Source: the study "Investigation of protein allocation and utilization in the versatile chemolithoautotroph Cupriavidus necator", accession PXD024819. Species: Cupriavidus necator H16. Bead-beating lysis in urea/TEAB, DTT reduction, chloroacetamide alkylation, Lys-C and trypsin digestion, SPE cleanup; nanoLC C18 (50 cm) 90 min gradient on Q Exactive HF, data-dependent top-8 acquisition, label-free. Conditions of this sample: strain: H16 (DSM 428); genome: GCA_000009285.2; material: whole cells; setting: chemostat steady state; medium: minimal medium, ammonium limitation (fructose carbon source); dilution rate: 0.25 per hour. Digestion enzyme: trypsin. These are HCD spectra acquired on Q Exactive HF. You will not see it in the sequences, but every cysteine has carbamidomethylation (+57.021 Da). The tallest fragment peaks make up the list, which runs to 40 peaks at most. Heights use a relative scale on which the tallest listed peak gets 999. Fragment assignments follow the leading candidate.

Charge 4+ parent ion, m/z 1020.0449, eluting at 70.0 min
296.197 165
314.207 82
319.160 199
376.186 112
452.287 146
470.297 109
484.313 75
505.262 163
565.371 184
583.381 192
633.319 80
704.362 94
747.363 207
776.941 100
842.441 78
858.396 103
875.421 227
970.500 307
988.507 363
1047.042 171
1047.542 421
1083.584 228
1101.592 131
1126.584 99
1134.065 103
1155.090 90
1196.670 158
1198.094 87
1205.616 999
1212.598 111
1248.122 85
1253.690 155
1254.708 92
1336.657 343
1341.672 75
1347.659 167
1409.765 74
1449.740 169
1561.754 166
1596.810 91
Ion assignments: b3-18 296.197 | b3 314.207 | y3 319.160 | b5 484.313 | y5 505.262 | b6-18 565.371 | b6 583.381 | y6 633.319 | y7 747.363 | b15^2 776.941 | y8-17 858.396 | y8 875.421 | y9-18 970.500 | y9 988.507 | y10-18 1083.584 | y10 1101.592 | y23-17^2 1198.094 | y12 1347.659 | y14 1561.754
Sequences that fit:
#1 ITVLGVPDKPGIAYQILGPVADANIDVDMIIQNQSVDGK (0.90)
Elemental formula: C181H298N46O58S | Monoisotopic mass: 4076.1504 Da | Share of listed intensity explained: 46% | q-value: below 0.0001 | Residues whose order the peaks leave open: I1-V3, L4-G5, P7-Q15, I16-I25, D26-V27, D28-M29, S35-V36, D37-K39